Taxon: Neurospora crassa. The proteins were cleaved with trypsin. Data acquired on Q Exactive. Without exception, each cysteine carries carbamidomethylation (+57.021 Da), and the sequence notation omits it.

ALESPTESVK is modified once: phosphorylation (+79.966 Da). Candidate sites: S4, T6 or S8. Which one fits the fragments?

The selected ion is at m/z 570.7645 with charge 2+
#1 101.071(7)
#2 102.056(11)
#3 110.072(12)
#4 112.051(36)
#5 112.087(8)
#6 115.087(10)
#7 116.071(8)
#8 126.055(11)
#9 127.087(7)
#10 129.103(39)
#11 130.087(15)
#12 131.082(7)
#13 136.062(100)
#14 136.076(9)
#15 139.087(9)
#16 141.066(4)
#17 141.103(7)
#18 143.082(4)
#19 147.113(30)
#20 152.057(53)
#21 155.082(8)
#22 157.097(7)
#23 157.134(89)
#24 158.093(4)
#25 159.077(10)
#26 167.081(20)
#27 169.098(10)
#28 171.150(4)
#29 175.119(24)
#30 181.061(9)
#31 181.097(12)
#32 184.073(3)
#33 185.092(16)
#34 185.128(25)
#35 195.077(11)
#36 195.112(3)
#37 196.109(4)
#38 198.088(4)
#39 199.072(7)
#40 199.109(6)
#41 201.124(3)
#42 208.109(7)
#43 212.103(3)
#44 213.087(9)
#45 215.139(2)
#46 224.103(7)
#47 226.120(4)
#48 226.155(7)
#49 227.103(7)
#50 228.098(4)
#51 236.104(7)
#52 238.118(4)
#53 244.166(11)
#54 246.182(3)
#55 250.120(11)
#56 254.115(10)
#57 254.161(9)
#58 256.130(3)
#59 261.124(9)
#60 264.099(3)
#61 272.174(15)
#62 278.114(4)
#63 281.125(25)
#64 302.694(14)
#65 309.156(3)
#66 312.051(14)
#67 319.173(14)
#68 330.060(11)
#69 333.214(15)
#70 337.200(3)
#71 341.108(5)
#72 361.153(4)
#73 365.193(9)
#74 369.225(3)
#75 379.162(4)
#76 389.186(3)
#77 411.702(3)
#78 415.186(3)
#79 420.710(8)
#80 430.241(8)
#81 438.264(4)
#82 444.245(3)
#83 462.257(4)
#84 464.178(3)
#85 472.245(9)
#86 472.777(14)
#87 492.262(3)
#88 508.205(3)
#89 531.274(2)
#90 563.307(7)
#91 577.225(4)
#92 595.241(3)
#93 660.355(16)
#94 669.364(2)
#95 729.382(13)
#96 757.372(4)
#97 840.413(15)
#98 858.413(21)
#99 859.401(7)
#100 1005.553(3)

ALES[Phospho]PTESVK, with S4 as the site. The fragment evidence, y5 at 563.307 and y6 at 660.355, agrees with S4 but not with T6. The ions y3 at 333.214, y5 at 563.307 and y6 at 660.355 fit S4 and not S8.

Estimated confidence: 0.99
Identified fragments: y1 = 147.11 | y2 = 246.18 | y3 = 333.21 | y4 = 462.26 | y5 = 563.31 | y6 = 660.36 | b2 = 185.13 | y1-H2O = 129.10 | y1-NH3 = 130.09 | y4-H2O = 444.25 | y7-H3PO4 = 729.38 | y7-H3PO4^2+ = 365.19 | a2 = 157.13 | int. PTES = 415.19 | immonium E = 102.06